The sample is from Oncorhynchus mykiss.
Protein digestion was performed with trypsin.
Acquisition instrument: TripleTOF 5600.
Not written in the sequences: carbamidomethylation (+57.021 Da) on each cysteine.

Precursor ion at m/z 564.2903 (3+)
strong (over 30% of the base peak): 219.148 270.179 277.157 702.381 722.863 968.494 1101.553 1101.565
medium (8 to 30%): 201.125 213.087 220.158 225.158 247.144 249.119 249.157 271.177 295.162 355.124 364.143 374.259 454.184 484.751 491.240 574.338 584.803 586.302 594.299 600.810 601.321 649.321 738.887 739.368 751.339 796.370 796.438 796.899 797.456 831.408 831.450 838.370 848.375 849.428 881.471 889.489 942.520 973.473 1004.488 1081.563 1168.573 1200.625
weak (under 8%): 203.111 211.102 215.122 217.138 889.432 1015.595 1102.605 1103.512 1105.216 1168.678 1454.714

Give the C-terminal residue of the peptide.
Arginine (R)

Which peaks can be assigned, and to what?
722.86 y(12)^2+ | 968.49 y(8) | 219.15 a(2) | 702.38 y(6) | 649.32 y(11)^2+ | 484.75 y(8)^2+ | 574.34 y(5) | 271.18 y(2)-NH3 | 247.14 b(2) | 584.80 y(10)^2+ | 1081.56 y(9)

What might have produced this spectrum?
#1 VFFESIHEQASQLR - 99%

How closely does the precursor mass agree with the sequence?
Calc. m/z 564.2898, error +0.9 ppm.